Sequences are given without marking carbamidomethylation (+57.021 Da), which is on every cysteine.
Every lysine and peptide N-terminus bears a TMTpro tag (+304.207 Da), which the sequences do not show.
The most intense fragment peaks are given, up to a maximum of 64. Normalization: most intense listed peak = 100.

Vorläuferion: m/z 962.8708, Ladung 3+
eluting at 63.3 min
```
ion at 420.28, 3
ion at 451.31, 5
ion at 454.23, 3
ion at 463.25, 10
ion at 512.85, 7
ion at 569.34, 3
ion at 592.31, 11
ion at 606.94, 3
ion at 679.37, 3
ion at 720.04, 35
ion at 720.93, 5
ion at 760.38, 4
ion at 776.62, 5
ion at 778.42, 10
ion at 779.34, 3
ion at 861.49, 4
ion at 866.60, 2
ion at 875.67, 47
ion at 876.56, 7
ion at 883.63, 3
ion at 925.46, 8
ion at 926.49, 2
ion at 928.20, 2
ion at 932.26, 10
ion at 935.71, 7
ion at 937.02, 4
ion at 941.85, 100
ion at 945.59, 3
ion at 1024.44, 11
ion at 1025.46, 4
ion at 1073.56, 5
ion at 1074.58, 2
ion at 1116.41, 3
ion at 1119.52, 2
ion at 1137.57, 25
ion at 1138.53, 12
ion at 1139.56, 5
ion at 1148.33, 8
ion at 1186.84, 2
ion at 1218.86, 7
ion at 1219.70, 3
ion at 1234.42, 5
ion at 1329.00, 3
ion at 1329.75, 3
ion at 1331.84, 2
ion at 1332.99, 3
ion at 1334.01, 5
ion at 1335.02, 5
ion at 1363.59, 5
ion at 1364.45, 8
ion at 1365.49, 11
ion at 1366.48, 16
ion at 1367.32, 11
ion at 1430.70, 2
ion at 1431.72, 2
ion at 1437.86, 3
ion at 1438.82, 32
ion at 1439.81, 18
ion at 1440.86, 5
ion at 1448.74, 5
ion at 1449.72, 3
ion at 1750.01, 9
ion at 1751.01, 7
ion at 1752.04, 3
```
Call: DGDSVM(ox)VLPTIPEEEAKK (prob. 99%)
Calculated monoisotopic mass: 2885.5878 Da | Mass error: +1.0 ppm | Organism: Homo sapiens | Measured neutral mass: 2885.591 Da | Residues whose order the peaks leave open: G2-D3, P9-T10, P12-E13, E14-A16
Peak assignments: b1 (420.28), y1 (451.31), b6^2+ (463.25), b3 (592.31), y5^2+ (606.94), b4 (679.37), y7^2+ (720.04), b5-H2O (760.38), y8^2+ (776.62), b5 (778.42), b5 13C (779.34), y10^2+ (875.67), y2 (883.63), b6 (925.46), b6 13C (926.49), y11^2+ (932.26), b7 (1024.44), b7 13C (1025.46), b8-H2O (1119.52), b8 (1137.57), b8 13C (1138.53), y15^2+ (1148.33), b17^2+ (1218.86), y17^2+ (1234.42), b11-H2O (1430.70), y7 (1438.82), y7 13C (1439.81), b11 (1448.74), b11 13C (1449.72), y10 (1750.01), y10 13C (1751.01)

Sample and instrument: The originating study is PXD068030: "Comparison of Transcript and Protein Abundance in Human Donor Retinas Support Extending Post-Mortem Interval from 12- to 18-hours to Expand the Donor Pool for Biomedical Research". Source species: Homo sapiens. Sample conditions: material: retina (macular punch inferior to fovea); mixed in multiplex: post-mortem interval 12 h and 18 h, 7 donors; fraction: high pH fraction 23% acetonitrile. Protease: trypsin. The instrument in this experiment was Orbitrap Eclipse; ions were fragmented by CID. Fragment masses are of low resolution, good to about 0.5 m/z.